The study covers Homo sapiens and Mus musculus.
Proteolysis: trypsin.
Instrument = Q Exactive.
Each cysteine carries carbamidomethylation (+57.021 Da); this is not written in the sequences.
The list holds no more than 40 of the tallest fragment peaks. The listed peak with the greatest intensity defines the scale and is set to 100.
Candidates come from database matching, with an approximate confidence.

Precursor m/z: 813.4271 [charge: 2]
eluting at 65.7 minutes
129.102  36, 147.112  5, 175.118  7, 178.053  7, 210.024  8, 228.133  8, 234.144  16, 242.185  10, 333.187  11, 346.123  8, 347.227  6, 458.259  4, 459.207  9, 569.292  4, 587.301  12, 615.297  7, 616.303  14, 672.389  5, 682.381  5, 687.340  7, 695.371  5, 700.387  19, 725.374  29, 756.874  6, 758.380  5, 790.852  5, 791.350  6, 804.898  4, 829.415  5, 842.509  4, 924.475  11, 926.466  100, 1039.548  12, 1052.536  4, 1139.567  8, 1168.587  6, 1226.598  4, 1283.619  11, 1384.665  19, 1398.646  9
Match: IKTDELPAAAPADSAR, 99%
PTMs: none
Calculated monoisotopic mass: 1624.8420 Da
Precursor mass error: -1.5 ppm
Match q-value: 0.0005
From protein: Clustered mitochondria protein homolog (Cluh, A0A0R4J140)
Taxon: Mus musculus
Precursor neutral mass: 1624.840 Da
Cleavage: one end was not made by the enzyme
Assignments:
175.118 y1
242.185 b2
333.187 y3
346.123 int. TDE
458.259 b4
459.207 int. TDEL
569.292 b5-H2O
587.301 b5
616.303 y6
672.389 a6
682.381 b6-H2O
687.340 y7
700.387 b6
758.380 y8
829.415 y9
926.466 y10
1039.548 y11
1168.587 y12
1283.619 y13
1384.665 y14